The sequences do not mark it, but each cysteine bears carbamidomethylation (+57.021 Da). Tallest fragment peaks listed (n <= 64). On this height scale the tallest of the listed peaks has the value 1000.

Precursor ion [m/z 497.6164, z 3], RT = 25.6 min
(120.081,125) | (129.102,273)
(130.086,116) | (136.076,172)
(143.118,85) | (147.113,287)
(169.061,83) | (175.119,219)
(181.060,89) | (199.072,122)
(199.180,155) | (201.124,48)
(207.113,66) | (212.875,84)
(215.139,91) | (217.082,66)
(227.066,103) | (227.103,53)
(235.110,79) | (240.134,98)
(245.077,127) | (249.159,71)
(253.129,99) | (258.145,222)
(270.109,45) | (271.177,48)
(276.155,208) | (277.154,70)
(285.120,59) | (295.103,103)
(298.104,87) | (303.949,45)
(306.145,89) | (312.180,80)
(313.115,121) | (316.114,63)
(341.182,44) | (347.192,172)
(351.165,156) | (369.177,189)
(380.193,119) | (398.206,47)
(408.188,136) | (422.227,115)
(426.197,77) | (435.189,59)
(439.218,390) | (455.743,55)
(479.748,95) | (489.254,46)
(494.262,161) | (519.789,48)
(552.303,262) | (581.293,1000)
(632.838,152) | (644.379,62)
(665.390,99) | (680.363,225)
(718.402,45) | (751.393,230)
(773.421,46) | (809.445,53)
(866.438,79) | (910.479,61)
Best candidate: LLPEKHEIENLR
Assignment confidence: strong, 90%
PTMs: none; Calculated mass: 1489.8253 Da; Error: +1.4 ppm; Explained intensity: 12%; Backbone bonds with an ion: 6 of 11; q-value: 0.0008; Protein match: Inverted formin-2 (INF2, Q27J81); Protein positions: 678-689; Species: Homo sapiens
Assignments:
175.119 y1
199.180 a2
271.177 y2-NH3
422.227 y10 3+
455.743 y7 2+
519.789 y8 2+
632.838 y10 2+
644.379 y5
773.421 y6
910.479 y7

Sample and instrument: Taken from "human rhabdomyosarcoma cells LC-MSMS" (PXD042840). The sample material stems from Homo sapiens. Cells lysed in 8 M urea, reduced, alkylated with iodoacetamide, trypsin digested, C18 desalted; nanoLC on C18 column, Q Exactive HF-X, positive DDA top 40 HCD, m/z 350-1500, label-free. Sample details: strain: RD cell line; EV-A71 strain H; material: cells; medium: DMEM with 2% FBS; treatment: EV-A71 infection + vehicle (PBS); dose: MOI 0.01; time: 24 h. The digestion used trypsin. The fragments were produced by HCD.